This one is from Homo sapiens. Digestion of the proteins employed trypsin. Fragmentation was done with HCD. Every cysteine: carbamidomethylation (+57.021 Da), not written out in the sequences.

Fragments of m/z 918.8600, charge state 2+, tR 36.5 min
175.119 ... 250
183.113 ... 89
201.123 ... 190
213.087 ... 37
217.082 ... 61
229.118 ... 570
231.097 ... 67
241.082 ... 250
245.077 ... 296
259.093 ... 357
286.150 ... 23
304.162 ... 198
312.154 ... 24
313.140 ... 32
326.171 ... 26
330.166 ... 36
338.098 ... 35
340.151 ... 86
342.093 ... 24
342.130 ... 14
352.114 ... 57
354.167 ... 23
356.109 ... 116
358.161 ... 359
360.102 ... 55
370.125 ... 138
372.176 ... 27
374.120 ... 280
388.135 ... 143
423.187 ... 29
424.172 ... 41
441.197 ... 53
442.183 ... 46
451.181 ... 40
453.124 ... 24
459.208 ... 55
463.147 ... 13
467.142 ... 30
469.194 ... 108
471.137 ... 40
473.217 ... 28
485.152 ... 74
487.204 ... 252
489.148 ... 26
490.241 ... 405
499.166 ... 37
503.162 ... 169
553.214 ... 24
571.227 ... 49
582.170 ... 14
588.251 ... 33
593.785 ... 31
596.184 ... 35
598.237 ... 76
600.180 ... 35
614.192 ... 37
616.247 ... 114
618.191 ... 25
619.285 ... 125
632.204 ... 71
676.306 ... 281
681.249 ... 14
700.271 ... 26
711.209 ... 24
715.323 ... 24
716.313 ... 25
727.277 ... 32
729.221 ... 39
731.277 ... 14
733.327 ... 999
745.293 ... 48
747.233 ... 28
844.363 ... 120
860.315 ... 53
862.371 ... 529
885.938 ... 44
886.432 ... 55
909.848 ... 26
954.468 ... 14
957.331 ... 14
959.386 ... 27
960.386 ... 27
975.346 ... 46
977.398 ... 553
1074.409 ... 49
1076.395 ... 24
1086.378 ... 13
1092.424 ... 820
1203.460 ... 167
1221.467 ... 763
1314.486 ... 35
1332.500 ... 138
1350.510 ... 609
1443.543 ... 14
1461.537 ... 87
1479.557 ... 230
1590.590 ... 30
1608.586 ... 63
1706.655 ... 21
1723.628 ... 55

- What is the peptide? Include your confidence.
  LDEEEEDN[Deamidated]EGGEWER
Confidence: confident
Also possible: none in contention

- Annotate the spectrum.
  y1 (175.119) | y2 (304.162) | y3 (490.241) | y4 (619.285) | y5 (676.306) | y6 (733.327) | y7 (862.371) | y8 (977.398) | y9 (1092.424) | y10 (1221.467) | y11 (1350.510) | y12 (1479.557) | y13 (1608.586) | y14 (1723.628) | b2 (229.118) | b3 (358.161) | b4 (487.204) | b5 (616.247) | b6 (745.293) | b7 (860.315) | b8 (975.346) | y2-H2O (286.150) | y3-NH3 (473.217) | y6-H2O (715.323) | y7-H2O (844.363) | y8-H2O (959.386) | y9-H2O (1074.409) | y10-H2O (1203.460) | y11-H2O (1332.500) | y12-H2O (1461.537) | y12-H2O 2+ (731.277) | y13-H2O (1590.590) | b3-H2O (340.151) | b4-H2O (469.194) | b5-H2O (598.237) | b6-H2O (727.277) | b8-H2O (957.331) | b9-H2O (1086.378) | a2 (201.123) | a3 (330.166) | a4 (459.208) | a5 (588.251) | precursor-H2O 2+ (909.848) | DE-CO internal (217.082) | EE-CO internal (231.097) | EE-H2O internal (241.082) | DE internal (245.077) | EE internal (259.093) | EDN[Deamidated]-H2O internal (342.093) | DEE-H2O internal (356.109) | EDN[Deamidated] internal (360.102) | EEE-H2O internal (370.125) | DEE internal (374.120) | EEE internal (388.135) | EEDN[Deamidated] internal (489.148) | DEEE internal (503.162) | y8-H2O isotope (960.386)

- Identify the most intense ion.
  m/z 733.327 represents y6, namely the last 6 residues (GGEWER), charge 1+.